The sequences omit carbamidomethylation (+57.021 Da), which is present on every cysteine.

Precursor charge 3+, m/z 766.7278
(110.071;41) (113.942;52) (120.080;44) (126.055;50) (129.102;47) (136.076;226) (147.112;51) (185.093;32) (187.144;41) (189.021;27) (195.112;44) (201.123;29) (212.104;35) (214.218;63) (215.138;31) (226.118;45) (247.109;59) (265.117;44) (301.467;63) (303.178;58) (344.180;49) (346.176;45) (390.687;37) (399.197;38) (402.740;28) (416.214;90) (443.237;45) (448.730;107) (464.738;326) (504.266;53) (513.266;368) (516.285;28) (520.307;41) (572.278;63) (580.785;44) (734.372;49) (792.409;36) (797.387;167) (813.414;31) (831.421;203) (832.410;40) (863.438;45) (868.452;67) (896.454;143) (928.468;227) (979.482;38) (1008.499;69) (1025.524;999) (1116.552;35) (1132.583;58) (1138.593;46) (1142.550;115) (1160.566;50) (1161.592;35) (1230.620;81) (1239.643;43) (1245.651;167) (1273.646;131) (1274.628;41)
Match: GQTREPQVYTLPPPTEELSR [99%]
Elemental formula: C100H160N28O34; Monoisotopic mass: 2297.1652 Da; Error: -1.6 ppm; Intensity explained: 77%; Backbone bonds with an ion: 10 of 19; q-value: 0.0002; Precursor neutral mass: 2297.162 Da; Order taken from the database: G1-R4, P6-Q7, T15-R20
Assigned peaks:
imm. Y 136.076
int(TL-28) 187.144
int(PP) 195.112
int(LS) 201.123
int(TL) 215.138
int(PQ) 226.118
int(YT-18) 247.109
int(YT) 265.117
b7-17^2+ 390.687
b7^2+ 399.197
y7^2+ 416.214
b4 443.237
b8^2+ 448.730
y8^2+ 464.738
y9-18^2+ 504.266
y9^2+ 513.266
b5 572.278
b10^2+ 580.785
y6 734.372
b7 797.387
y7-18 813.414
y7 831.421
b8 896.454
y8 928.468
y9-17 1008.499
y9 1025.524
y10 1138.593
b10-18 1142.550
b10 1160.566
y11 1239.643
a11 1245.651
b11 1273.646

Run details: This one is from Sus scrofa domesticus. The proteins had been digested by trypsin. Note that the data were acquired on Q Exactive HF with HCD fragmentation.